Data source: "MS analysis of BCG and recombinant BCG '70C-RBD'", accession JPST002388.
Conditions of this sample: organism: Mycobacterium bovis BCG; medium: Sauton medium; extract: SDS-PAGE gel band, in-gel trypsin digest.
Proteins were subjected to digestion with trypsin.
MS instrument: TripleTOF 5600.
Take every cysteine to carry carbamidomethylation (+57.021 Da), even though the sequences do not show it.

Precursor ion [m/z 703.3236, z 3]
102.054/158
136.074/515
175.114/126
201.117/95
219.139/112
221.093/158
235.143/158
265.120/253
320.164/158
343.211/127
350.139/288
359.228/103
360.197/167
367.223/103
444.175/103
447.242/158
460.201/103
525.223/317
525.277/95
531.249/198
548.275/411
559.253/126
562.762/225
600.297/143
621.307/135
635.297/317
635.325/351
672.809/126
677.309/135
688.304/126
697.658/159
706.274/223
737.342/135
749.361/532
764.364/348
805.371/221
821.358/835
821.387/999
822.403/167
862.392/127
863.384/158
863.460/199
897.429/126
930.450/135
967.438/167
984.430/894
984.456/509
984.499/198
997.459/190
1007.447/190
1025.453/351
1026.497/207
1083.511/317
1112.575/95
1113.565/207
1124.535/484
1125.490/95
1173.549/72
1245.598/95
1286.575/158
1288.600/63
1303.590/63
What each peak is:
m/z 821.387: y8+
m/z 984.430: y9+
m/z 136.074: imm Y
m/z 1124.535: b10+
m/z 548.275: y5+
m/z 1025.453: b9+
m/z 764.364: y7+
m/z 525.223: b5-H2O+
m/z 1083.511: y10+
m/z 805.371: b7+
m/z 531.249: y5-NH3+
m/z 997.459: a9+
m/z 1007.447: b9-H2O+
m/z 360.197: y3+
m/z 697.658: precursor-NH3+++
m/z 102.054: a1+
m/z 221.093: internal-GY
m/z 1286.575: y12-NH3+
m/z 862.392: b8+
m/z 688.304: b6-H2O+
m/z 1303.590: y12+
Possible identities:
- EVEQGYVGYVYGESTSGQR, 0.90
Modified residues: none | Molecular formula: C91H134N24O34 | Calculated monoisotopic mass: 2106.9494 Da | Matched intensity: 46%